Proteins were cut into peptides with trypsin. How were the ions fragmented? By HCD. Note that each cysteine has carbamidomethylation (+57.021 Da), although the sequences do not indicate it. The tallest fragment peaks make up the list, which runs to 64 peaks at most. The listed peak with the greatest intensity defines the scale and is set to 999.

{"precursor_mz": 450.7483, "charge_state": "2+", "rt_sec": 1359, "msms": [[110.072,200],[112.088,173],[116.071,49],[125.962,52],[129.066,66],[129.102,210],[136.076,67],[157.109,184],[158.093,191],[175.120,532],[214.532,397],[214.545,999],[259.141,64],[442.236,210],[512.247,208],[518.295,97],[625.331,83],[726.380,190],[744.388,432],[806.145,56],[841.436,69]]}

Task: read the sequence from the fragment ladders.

A neutral mass of 899.482 Da follows from the precursor at m/z 450.7483 with charge 2+.

y ladder, read from the C-terminal end, beginning with water plus a proton (19.018):
y1 175.120: +156.102 = R
y 518.295: +343.175 = a gap, not read here
y 744.388: +226.093 = tentatively E + P, order unknown
What remains between the final y ion and the whole peptide (MH+)? 156.10 = R

Series: b; read from: N-terminus; start: a proton (1.007):
b 512.247: +511.240 = a gap, not read here
b 625.331: +113.084 = L/I
b 726.380: +101.049 = T
Going from the last b ion to the whole peptide (MH+ minus water): 156.10 = R

From b 512.247, y 518.295 and the neutral mass: 129.05 = E

Putting the steps together: R[226.093 Da]ELTR. This is not a full sequence. L stands for leucine or isoleucine, which have the same mass.

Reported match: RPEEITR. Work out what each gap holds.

226.093 Da is PE, whose residues add up to 226.095.
Whole peptide: calculated 899.482 Da, measured 899.482.

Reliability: 99%
Ion assignments:
112.088: imm. R-NH3
157.109: y1-H2O
158.093: y1-NH3
175.120: y1
259.141: y2-NH3
442.236: precursor-NH3++
512.247: b4
518.295: y4
625.331: b5
726.380: b6
744.388: y6